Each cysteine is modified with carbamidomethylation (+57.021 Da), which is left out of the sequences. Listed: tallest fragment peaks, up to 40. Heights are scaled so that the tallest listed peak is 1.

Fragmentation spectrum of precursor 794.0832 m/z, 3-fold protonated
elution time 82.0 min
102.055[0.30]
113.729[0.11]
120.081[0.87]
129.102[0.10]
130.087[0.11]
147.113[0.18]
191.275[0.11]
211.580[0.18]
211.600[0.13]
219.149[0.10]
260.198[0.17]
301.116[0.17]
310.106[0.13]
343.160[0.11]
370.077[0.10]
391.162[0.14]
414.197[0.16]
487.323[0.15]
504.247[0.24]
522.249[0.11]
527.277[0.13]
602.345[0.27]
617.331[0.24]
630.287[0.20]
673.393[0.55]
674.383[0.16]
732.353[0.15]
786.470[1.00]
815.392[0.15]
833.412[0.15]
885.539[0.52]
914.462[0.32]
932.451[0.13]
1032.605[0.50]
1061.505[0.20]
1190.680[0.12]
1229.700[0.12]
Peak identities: Imm-E 102.055, Imm-F 120.081, y_1-18 129.102, y_1-17 130.087, y_1 147.113, y_2 260.198, internal ADN 301.116, internal DNL 343.160, b_4 391.162, internal LADN 414.197, y_4 487.323, b_5 504.247, y_5 602.345, b_6 617.331, y_6 673.393, b_7 732.353, y_7 786.470, b_8-18 815.392, b_8 833.412, y_8 885.539, b_9-18 914.462, y_9 1032.605, b_10 1061.505, y_11 1190.680
Sequence: AATM[Oxidation]LLDTVEESAFVLADNLLK [confident]
Modifications: oxidation on M4; Calculated mass: 2379.2243 Da; Mass error: +1.4 ppm; Cleavages seen: 15 of 21; Observed mass: 2379.228 Da; Order taken from the database: A1-M4, V9-E10, S12-A13, N19-L20

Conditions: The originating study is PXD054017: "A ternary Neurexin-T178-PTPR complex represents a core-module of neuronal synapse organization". The study covers Mus musculus and Rattus norvegicus. Conditions of this sample: genotype: T178B knockdown (shRNA); treatment: affinity purification with anti-PTPRS; method: Q Exactive HF-X, HCD top25. The peptides come from proteins digested with trypsin.